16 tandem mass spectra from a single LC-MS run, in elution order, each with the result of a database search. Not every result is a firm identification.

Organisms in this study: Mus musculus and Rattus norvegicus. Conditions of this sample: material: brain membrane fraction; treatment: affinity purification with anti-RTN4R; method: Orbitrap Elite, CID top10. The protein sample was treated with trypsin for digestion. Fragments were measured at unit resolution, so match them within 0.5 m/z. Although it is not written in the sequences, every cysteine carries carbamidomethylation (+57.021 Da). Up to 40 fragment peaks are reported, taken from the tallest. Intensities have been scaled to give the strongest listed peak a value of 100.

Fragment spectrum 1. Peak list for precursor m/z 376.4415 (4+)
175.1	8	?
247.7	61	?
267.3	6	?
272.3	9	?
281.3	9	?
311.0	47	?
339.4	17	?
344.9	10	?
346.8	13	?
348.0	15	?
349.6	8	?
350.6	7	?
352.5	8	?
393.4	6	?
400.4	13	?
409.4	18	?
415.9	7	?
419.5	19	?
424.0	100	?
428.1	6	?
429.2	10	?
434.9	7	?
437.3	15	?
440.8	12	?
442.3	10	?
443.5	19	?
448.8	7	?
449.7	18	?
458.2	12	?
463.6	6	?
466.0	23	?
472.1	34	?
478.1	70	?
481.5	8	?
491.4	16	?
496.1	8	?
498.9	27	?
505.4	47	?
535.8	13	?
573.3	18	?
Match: no reliable match
Observed mass: 1501.737 Da

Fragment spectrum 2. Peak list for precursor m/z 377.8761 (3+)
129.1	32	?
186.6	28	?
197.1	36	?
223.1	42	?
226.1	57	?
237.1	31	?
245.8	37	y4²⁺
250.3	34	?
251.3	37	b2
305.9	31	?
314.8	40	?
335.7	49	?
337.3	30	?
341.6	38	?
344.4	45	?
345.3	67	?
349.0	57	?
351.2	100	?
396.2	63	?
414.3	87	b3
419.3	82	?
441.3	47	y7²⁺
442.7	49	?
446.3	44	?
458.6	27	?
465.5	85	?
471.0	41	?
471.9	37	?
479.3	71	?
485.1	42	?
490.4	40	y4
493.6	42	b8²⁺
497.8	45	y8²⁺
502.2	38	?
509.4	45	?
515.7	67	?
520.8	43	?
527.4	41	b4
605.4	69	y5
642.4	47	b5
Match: HIYIDKNTK (confidence 0.90)
Modifications: none | Bonds covered: 6 of 8 | Protein match: Succinate--CoA ligase [ADP/GDP-forming] subunit alpha, mitochondrial (Suclg1, Q9WUM5) | Position in protein: 49-57 | Observed mass: 1130.606 Da

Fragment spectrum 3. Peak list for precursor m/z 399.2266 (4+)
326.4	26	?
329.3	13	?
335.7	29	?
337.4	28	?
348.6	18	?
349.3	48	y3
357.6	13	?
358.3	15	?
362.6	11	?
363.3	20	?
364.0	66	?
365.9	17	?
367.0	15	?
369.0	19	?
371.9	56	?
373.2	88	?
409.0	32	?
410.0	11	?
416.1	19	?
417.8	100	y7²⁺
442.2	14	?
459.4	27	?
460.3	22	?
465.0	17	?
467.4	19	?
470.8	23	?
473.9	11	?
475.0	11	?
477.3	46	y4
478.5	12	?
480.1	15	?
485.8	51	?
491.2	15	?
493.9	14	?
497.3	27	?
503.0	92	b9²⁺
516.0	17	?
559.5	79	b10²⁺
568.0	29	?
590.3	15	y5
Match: SPGRKPHPFLQTTK (confidence 0.99)
Modifications: none | Bonds covered: 4 of 13 | Protein match: Rho GTPase-activating protein 39 (Arhgap39, P59281) | Position in protein: 344-357 | Observed mass: 1592.877 Da

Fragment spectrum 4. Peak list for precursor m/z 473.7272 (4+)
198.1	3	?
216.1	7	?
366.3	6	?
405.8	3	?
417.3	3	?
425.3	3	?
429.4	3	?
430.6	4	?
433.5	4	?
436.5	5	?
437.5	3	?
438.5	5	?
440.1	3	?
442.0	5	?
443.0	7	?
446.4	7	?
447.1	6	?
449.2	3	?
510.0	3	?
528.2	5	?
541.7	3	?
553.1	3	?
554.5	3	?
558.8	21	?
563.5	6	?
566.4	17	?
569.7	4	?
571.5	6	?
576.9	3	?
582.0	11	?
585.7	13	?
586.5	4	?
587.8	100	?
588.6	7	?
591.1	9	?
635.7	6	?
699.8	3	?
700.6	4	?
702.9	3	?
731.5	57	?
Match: no peptide assigned
Observed mass: 1890.880 Da

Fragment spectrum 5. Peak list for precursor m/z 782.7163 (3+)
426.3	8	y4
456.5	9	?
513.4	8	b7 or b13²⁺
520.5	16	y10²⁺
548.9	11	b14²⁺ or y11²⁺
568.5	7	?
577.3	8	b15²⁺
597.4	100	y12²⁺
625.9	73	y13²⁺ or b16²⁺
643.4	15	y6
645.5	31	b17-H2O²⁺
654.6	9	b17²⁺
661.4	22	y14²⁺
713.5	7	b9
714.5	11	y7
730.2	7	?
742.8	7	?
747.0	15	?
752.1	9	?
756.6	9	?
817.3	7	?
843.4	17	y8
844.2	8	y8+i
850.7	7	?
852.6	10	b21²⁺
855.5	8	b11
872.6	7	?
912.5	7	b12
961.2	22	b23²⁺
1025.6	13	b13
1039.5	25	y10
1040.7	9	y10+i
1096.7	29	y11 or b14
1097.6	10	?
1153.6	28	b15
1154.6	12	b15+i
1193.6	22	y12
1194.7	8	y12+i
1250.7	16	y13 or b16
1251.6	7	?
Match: GGAGGRGEAAAGIAGPGPVEAGCPGPR (confidence 0.99)
Modifications: only the fixed ones | Bonds covered: 10 of 26 | Protein match: XK-related protein 7 (Xkr7, Q5GH64) | Position in protein: 25-51 | Observed mass: 2345.127 Da

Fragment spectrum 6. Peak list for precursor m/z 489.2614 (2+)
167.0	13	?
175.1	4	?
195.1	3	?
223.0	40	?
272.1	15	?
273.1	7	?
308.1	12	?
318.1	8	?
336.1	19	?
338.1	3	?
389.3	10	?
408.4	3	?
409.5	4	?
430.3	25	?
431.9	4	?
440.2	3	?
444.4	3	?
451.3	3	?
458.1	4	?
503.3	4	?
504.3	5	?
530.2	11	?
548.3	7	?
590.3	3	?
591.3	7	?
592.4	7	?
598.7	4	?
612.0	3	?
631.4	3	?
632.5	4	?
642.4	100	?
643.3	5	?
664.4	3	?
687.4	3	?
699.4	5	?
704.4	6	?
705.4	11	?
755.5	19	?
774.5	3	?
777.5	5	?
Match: no reliable match
Observed mass: 976.508 Da

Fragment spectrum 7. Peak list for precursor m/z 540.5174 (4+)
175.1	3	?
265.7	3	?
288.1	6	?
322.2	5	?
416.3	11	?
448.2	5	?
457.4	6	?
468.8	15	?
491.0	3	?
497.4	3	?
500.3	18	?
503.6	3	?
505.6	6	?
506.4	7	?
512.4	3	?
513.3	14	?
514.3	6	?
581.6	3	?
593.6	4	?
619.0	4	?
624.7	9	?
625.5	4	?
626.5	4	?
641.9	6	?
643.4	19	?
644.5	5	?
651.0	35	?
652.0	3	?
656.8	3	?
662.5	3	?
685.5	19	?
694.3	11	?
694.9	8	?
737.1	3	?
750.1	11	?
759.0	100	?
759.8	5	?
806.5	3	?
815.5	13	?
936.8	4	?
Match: unassigned
Observed mass: 2158.040 Da

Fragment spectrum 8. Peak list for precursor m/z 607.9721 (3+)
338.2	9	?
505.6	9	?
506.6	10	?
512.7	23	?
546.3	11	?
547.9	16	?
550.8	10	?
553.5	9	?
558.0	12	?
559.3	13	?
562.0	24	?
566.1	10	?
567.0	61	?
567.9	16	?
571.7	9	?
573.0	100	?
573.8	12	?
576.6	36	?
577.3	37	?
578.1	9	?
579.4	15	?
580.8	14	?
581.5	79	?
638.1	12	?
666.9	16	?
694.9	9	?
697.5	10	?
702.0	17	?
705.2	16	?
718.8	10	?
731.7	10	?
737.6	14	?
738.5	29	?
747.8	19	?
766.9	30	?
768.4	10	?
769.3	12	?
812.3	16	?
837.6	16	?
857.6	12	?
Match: unassigned
Observed mass: 1820.894 Da

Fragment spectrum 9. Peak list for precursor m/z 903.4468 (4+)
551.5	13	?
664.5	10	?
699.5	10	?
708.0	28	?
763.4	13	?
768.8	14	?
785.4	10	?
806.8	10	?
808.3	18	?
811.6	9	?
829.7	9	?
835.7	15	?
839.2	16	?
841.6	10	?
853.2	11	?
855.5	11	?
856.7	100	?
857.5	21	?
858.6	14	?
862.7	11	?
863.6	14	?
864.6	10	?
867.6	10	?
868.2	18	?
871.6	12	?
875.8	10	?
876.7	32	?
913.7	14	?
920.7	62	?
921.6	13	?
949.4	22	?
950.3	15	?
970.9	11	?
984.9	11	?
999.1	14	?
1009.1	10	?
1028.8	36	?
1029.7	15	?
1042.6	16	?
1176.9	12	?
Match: unidentified
Observed mass: 3609.758 Da

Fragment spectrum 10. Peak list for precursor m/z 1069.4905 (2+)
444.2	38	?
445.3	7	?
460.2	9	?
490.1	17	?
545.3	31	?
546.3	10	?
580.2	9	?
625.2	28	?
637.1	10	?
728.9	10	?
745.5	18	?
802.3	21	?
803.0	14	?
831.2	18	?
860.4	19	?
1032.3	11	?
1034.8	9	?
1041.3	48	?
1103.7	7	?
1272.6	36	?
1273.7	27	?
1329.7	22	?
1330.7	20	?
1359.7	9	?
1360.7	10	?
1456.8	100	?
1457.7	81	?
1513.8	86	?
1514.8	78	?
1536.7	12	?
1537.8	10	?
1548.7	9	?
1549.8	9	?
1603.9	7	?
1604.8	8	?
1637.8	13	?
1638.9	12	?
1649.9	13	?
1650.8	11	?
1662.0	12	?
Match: none found
Observed mass: 2136.966 Da

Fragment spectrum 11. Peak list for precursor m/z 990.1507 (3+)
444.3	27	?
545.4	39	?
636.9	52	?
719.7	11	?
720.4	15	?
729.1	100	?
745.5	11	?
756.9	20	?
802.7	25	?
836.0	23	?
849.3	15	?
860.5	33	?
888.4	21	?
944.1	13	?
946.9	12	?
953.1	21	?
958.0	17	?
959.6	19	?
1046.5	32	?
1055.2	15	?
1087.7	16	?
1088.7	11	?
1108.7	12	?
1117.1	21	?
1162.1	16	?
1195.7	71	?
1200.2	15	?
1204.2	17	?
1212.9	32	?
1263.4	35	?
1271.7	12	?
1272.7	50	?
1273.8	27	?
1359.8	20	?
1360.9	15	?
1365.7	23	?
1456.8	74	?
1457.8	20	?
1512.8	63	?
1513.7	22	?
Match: none found
Observed mass: 2967.430 Da

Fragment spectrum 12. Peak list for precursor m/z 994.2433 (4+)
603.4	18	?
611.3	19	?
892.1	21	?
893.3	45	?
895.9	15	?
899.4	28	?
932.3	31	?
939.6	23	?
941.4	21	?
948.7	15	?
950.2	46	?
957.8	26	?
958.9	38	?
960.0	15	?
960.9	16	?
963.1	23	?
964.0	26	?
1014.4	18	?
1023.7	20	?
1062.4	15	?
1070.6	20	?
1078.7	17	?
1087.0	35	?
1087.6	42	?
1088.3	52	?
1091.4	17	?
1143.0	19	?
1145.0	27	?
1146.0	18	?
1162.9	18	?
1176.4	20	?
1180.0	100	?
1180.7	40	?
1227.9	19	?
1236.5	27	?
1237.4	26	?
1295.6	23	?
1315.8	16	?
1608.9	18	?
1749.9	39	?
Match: no peptide assigned
Observed mass: 3972.944 Da

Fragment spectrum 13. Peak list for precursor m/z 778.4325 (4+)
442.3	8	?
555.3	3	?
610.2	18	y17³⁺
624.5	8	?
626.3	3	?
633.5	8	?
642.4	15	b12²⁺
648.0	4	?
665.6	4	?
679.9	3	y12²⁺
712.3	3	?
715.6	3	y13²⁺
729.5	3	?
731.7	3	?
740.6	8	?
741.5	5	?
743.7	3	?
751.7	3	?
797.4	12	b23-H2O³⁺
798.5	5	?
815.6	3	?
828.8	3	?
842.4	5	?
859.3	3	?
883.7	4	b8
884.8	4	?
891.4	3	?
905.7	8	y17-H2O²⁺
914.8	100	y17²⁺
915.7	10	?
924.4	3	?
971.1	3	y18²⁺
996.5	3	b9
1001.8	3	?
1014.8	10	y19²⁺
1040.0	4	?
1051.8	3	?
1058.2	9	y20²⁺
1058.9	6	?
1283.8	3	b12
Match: KLSIPDNDLSSLPTSIASLVNLKELDISK (confidence 0.90)
Modifications: none | Bonds covered: 7 of 28 | Observed mass: 3109.701 Da

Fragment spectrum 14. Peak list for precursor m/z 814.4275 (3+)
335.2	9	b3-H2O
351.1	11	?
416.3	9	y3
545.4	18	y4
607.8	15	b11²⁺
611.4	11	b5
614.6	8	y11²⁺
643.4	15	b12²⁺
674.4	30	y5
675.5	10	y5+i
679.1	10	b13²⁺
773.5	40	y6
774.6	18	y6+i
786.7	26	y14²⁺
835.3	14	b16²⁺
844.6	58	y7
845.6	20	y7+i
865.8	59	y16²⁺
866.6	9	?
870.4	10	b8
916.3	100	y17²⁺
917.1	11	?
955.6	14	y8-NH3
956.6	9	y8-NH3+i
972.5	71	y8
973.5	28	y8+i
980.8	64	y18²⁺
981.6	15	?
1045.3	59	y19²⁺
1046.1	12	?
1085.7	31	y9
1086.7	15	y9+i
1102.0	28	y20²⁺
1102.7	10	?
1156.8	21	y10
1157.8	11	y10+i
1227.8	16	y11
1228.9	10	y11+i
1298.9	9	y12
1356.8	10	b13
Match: (-17.03)-QKLEETSACLAAALQAVEEKIR (confidence 0.99)
Modifications: cyclisation to pyroglutamate on the N-terminus | Bonds covered: 16 of 21 | Observed mass: 2440.261 Da

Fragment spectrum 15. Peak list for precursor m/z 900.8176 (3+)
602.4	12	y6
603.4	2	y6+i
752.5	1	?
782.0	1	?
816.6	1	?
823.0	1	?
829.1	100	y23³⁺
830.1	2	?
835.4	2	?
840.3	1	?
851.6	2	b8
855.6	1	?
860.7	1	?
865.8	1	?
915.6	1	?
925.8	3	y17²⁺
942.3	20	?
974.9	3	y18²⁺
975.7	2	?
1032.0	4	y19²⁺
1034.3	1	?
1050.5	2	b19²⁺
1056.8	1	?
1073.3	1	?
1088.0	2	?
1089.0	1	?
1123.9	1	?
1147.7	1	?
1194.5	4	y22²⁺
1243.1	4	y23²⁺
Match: TDPPDLLVSTVYQDIKVVDPGLTSK (confidence 0.90)
Modifications: none | Bonds covered: 6 of 24 | Observed mass: 2699.431 Da

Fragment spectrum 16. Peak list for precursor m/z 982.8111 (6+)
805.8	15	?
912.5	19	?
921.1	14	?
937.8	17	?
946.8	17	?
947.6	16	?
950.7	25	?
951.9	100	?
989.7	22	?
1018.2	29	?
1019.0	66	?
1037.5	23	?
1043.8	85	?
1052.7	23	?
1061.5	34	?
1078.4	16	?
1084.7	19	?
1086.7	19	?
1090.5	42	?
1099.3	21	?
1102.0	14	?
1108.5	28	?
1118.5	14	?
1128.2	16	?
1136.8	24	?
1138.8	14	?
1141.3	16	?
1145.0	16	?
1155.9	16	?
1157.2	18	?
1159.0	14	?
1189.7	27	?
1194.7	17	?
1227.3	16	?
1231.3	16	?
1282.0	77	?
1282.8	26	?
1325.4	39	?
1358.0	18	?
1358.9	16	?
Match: none found
Observed mass: 5890.823 Da